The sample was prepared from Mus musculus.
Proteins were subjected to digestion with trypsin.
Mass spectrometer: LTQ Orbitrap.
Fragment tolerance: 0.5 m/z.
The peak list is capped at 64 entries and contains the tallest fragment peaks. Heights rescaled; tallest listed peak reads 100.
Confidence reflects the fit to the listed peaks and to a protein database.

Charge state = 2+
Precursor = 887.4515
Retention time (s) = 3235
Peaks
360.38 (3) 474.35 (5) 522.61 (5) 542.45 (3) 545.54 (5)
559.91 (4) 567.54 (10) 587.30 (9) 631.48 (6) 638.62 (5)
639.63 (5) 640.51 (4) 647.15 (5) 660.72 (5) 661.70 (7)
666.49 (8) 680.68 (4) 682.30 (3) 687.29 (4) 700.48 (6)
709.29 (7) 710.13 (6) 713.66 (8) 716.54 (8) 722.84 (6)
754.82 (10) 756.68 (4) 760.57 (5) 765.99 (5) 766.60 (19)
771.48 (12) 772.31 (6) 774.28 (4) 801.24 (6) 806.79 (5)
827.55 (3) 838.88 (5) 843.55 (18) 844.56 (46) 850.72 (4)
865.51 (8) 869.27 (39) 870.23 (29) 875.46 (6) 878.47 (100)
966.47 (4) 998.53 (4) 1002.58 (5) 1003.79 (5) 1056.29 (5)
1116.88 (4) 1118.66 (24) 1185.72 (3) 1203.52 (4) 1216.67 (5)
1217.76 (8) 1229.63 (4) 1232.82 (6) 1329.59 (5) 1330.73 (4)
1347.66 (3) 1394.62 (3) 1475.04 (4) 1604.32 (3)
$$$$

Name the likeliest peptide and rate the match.
ELLSNVDQDVHELEK(+6.02)
Confidence in the match: 99%

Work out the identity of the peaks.
y6 760.57, y7 875.46, y8 1003.79, y9 1118.66, y9++ 559.91, y10 1217.76, y11++ 666.49, y13++ 766.60, b7 771.48, b6-H2O 638.62, b6-NH3 639.63, b11-H2O 1232.82, parent-H2O++ 878.47, b7 isotope 772.31

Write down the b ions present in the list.
b7.

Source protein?
Rho guanine nucleotide exchange factor 2 (Arhgef2, Q60875), residues 425 to 439.